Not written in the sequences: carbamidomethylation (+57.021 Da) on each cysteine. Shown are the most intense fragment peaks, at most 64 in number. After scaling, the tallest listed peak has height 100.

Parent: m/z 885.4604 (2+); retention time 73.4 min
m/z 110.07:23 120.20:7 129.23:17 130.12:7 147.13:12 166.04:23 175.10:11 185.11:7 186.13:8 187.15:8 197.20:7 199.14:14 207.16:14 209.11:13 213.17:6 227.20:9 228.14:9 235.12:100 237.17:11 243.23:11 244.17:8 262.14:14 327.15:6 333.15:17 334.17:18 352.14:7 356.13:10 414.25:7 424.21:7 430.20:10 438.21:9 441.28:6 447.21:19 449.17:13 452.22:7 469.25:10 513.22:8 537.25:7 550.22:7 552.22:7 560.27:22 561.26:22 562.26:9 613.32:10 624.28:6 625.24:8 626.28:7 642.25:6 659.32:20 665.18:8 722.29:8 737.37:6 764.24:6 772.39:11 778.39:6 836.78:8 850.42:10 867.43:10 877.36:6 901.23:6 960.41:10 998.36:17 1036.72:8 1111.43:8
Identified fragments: 147.13 is y1 +K, 262.14 is y2 +D, 333.15 is y3 +A, 447.21 is y4 +N, 560.27 is y5 +L, 659.32 is y6 +V, 772.39 is y7 +I, 235.12 is b2 +PH, 334.17 is b3 +V, 449.17 is b4 +D, 550.22 is b5 +T, 722.29 is b7 +GD, 998.36 is b9 +YI, 1111.43 is b10 +I, 430.20 is y4-17, 642.25 is y6-17, 207.16 is a2, 867.43 is b8-18 or y8-18, 110.07 is immonium H
Leading candidate: PHVDTGDYIIVLNADK
Reliability: confident
PTMs: none; Formula: C79H124N20O26; Monoisotopic mass: 1768.8996 Da; Error: +3.8 ppm; Share of listed intensity explained: 46%; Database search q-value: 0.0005; Observed mass: 1768.906 Da

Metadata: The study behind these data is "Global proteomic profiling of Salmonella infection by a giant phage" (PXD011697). The specimen is from Salmonella phage SPN3US. Experimental condition: material: cells; medium: M9CA medium with glucose. Digest: trypsin. The instrument was Orbitrap Fusion Lumos. Expect fragment mass errors of up to 0.5 m/z.